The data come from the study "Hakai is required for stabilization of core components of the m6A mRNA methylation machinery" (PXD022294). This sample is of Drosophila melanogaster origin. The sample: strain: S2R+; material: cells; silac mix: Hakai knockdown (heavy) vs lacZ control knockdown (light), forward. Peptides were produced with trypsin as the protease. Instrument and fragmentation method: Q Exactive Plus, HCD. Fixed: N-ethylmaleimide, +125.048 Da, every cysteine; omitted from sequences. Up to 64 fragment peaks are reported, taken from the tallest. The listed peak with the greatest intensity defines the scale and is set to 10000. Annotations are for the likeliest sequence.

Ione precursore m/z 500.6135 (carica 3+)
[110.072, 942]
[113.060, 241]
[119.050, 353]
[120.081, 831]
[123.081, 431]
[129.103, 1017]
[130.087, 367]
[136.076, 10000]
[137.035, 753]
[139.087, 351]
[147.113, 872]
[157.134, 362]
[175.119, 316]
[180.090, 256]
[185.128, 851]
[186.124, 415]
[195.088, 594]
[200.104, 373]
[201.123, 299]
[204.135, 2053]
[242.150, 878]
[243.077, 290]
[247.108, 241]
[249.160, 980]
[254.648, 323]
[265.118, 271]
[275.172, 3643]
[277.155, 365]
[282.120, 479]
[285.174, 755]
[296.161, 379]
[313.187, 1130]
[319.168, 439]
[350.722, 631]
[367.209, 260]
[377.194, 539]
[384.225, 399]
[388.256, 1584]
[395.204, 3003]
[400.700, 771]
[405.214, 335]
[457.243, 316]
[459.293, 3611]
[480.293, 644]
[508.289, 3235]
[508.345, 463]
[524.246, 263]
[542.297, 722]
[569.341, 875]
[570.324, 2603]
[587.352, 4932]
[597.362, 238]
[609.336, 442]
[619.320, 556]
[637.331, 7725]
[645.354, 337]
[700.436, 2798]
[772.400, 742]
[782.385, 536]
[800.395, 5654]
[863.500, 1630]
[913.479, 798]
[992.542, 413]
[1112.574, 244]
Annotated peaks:
immonium H	110.072
y1-H2O	129.103
y1-NH3	130.087
immonium Y	136.076
y1	147.113
int(AI-CO)	157.134
int(AI)	185.128
y2-H2O	186.124
b2	195.088
int(QA)	200.104
int(SL)	201.123
y2	204.135
int(LQ)	242.150
int(YL-CO)	249.160
b5^2+	254.648
y3	275.172
int(YL)	277.155
b3	282.120
int(LQA)	313.187
b6^2+	319.168
y7^2+	350.722
a4	367.209
b4-H2O	377.194
int(QAIA)	384.225
y4	388.256
b4	395.204
b7^2+	400.700
int(YLQ)	405.214
b8^2+	457.243
y5	459.293
a5	480.293
b5	508.289
y6-NH3	570.324
y6	587.352
a6	609.336
b6-H2O	619.320
b6	637.331
y7	700.436
a7	772.400
b7-H2O	782.385
b7	800.395
y8	863.500
b8	913.479
y9	992.542
b10	1112.574
Top candidate: HGSLLEYLQAIAGK - very high, 99%
Matched intensity: 89%; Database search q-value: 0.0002; From protein: Tyrosine-protein kinase Src42A (Src42A, Q9V9J3); Precursor neutral mass: 1498.819 Da; Residues the ladder does not order: H1-G2